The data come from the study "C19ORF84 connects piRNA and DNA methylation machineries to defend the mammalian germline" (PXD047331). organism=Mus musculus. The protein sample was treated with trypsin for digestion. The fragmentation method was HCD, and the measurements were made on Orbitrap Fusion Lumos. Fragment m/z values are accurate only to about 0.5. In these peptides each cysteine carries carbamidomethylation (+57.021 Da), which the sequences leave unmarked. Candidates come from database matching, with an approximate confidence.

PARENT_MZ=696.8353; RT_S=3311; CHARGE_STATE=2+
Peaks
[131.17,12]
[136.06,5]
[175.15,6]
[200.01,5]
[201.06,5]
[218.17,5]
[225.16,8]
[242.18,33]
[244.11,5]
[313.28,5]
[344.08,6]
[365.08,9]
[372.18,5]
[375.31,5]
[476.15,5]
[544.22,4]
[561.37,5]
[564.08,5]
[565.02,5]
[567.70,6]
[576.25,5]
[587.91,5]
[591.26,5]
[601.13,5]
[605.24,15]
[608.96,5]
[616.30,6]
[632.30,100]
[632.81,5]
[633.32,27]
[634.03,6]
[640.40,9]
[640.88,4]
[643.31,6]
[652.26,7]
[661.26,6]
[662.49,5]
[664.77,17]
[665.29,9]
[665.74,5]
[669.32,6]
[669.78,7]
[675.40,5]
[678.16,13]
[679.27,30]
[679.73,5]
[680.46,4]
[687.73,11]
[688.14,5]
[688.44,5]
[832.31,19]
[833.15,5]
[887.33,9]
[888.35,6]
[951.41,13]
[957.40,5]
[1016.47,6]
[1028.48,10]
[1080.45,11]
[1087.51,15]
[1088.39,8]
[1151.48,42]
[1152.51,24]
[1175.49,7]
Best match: LQAEM(ox)SRPVM(ox)QA
Reliability: 99%
Modified residues: oxidation on M5 and oxidation on M10
Monoisotopic mass: 1391.6537 Da
Explained intensity: 34%
Source protein: Nitric oxide synthase-interacting protein (Nosip, Q9D6T0)
Species: Mus musculus
Precursor neutral mass: 1391.656 Da
Fragment annotation: y2 218.17; y3 365.08; y8 951.41; y8^2 476.15; y9 1080.45; y10 1151.48; y10^2 576.25; y11^2 640.40; b2 242.18; b3 313.28; b7 832.31; b9 1028.48; b10 1175.49; y2-H2O 200.01; y5-NH3 544.22; b2-NH3 225.16; precursor-H2O^2 687.73; b7 iso1 833.15; y10 iso1 1152.51